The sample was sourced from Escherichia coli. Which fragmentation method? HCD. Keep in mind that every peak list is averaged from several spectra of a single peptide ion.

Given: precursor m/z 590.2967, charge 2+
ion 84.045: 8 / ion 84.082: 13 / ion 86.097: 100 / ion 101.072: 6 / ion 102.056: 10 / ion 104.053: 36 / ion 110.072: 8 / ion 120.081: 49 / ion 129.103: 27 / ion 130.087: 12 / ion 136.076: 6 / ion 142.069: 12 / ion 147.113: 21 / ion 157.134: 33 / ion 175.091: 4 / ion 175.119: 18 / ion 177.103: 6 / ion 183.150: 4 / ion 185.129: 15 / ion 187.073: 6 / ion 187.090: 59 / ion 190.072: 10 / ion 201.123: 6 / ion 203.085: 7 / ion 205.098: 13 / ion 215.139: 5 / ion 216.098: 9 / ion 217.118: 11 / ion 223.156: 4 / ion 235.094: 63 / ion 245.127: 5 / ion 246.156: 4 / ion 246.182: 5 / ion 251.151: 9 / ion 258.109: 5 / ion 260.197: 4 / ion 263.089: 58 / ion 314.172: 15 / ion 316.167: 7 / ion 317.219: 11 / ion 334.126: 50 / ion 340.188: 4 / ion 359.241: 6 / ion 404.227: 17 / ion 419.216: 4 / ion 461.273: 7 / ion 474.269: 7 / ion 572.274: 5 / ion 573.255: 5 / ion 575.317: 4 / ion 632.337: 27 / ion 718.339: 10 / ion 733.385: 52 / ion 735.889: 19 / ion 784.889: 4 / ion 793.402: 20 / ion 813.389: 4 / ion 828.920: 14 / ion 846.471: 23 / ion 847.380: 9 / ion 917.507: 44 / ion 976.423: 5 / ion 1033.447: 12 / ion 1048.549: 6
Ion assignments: 86.097 is immonium L/I, 235.094 is a2, 263.089 is b2, 733.385 is y7, 334.126 is b3, 917.507 is y9, 104.053 is immonium M, 157.134 is AL-CO internal, 632.337 is y6, 129.103 is y1-H2O, 846.471 is y8, 147.113 is y1, 185.129 is AL internal, 84.082 is immonium K-NH3, 130.087 is y1-NH3, 216.098 is SQ internal, 84.045 is immonium Q-NH3, 316.167 is MAL internal, 203.085 is MA internal, 461.273 is y4, 1048.549 is y10, 101.072 is immonium Q, 246.182 is y2, 215.139 is LT internal, 175.091 is MA-CO internal, 575.317 is y5
Proposed sequence: MMALTGNSQVK
Conf.: 0.99
Elemental formula: C48H86N14O16S2
Monoisotopic mass: 1178.5788 Da
Cleavages seen: 9 of 10